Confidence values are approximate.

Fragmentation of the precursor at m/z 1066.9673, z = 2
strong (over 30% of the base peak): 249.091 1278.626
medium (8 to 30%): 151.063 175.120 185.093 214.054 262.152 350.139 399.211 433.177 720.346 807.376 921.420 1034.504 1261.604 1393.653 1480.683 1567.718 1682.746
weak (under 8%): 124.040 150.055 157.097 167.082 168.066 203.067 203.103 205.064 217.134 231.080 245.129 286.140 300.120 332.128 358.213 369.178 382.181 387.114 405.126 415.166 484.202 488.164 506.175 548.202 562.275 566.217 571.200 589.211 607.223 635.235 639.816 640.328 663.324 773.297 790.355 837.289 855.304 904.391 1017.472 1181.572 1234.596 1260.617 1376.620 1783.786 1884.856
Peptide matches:
  TM(ox)TTN(deam)SSDPFLNSGTYHSR (99%)
PTMs: oxidation on M2 and deamidation on N5 | Formula: C88H133N25O35S | Protein match: Transcriptional coactivator YAP1 (YAP1, P46937) | Location: 376-394 | Protein's organism: Homo sapiens | Precursor neutral mass: 2131.920 Da | Stretches of unproven order: T1-M2
Explained peaks: y1 175.120; b2-CH4SO 185.093; internal-N(deam)S 203.067; internal-TT 203.103; internal-PF-CO 217.134; b2-H2O 231.080; internal-PF 245.129; b2 249.091; y2 262.152; b3-CH4SO 286.140; internal-SDP 300.120; b3-H2O 332.128; b3 350.139; internal-PFL 358.213; y3-NH3 382.181; y3 399.211; internal-N(deam)SSD 405.126; b4-H2O 433.177; b5-H2O 548.202; y4 562.275; b5 566.217; b6-H2O 635.235; y11^2 639.816; y5 663.324; y6 720.346; y7-NH3 790.355; y7 807.376; b8-H2O 837.289; b8 855.304; y8-NH3 904.391; y8 921.420; y9-NH3 1017.472; y9 1034.504; y10 1181.572; y11-H2O 1260.617; y11-NH3 1261.604; y11 1278.626; y12-NH3 1376.620; y12 1393.653; y13 1480.683; y14 1567.718; y15 1682.746; y16 1783.786; y17 1884.856

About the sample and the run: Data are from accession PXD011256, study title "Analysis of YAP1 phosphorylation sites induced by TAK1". Sample from Homo sapiens. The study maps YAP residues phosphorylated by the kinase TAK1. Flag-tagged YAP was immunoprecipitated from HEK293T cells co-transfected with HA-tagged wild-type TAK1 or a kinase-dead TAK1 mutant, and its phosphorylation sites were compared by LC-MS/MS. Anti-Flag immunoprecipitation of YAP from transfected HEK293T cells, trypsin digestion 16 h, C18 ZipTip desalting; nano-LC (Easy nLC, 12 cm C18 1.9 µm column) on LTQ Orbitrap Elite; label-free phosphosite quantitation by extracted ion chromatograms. Sample details: strain: HEK293T; material: cells; genotype: Flag-YAP with HA-TAK1 kinase-dead overexpression; extract: anti-Flag immunoprecipitate (YAP). Protease for the digest: trypsin. For these measurements the instrument was LTQ Orbitrap Elite and fragmentation was done by HCD.